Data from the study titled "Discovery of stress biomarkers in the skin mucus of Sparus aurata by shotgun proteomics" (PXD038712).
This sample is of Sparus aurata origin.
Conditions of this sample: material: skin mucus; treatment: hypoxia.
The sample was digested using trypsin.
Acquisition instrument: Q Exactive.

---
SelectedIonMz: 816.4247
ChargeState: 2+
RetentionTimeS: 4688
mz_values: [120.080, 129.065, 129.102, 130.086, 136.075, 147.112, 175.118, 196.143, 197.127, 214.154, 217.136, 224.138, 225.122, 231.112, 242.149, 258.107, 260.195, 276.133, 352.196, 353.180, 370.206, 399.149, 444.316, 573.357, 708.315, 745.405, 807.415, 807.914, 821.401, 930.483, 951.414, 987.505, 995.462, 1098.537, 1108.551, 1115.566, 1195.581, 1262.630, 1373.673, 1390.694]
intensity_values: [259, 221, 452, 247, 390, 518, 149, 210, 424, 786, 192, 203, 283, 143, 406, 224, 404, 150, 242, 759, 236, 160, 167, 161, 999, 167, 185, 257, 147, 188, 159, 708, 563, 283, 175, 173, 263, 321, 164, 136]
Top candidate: QIQFQGGQGDEAILK
Certainty: confident
Modified residues: none | Chemical formula: C71H114N20O24 | Calculated monoisotopic mass: 1630.8315 Da | Precursor mass error: +2.1 ppm | Cleavages seen: 10 of 14 | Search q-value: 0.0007 | Protein: Osteoclast-stimulating factor 1 (myo1eb, A0A671UE07) | Location: 894-908 | Order taken from the database: Q1-I2, G7-Q8, G9-D10, A12-I13
Ions assigned:
214.154: a2
353.180: b3-NH3
987.505: y10
147.112: y1
129.102: y1-H2O
242.149: b2
260.195: y2
1262.630: y12
225.122: b2-NH3
1098.537: y11-NH3
120.080: imm(F)
807.914: parent-H2O++ isotope
130.086: y1-NH3
352.196: b3-H2O
370.206: b3
224.138: b2-H2O
930.483: y9
807.415: parent-H2O++
1115.566: y11
745.405: y7
444.316: y4
1373.673: y13-NH3
573.357: y5
276.133: int(QF)
1390.694: y13